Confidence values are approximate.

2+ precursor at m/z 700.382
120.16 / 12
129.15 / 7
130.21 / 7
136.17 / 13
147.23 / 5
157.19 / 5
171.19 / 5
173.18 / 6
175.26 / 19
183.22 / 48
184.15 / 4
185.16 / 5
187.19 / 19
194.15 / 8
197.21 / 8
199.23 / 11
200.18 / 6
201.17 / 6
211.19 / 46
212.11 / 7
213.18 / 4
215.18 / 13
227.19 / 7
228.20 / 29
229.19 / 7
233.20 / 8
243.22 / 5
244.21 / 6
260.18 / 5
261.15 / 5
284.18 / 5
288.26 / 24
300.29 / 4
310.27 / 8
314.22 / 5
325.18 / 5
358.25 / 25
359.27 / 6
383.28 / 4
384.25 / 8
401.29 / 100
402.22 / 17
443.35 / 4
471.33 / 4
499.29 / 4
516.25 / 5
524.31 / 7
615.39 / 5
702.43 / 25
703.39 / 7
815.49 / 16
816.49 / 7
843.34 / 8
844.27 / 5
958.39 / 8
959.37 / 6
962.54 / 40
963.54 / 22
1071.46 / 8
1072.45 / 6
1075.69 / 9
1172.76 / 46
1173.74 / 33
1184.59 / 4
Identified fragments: y3 401.29 | b2-17 211.19 | y10 1172.76 | y8 962.54 | y10 13C 1173.74 | b2 228.20 | y6 702.43 | y8 13C 963.54 | y1 175.26 | y3 13C 402.22 | y7 815.49 | immonium F 120.16 | y9 1075.69 | y3-17 384.25 | y6 13C 703.39 | y7 13C 816.49 | y4 516.25 | b3 325.18 | y1-18 157.19 | y5 615.39 | y3-18 383.28 | y4-17 499.29
Candidates: {"VQPIFISVDPER": "firm"}
Monoisotopic mass: 1398.7507 Da
Backbone bonds with an ion: 9 of 11
Protein match: Protein SCO2 homolog, mitochondrial (LOC726314, A0A7M7G2B2)
Residues: 167-178
Protein's organism: Apis mellifera

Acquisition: Source species: Apis mellifera. Digested with trypsin. MS2 spectra: HCD, acquired on Orbitrap Exploris 240. MS2 resolution: low (0.5 m/z tolerance).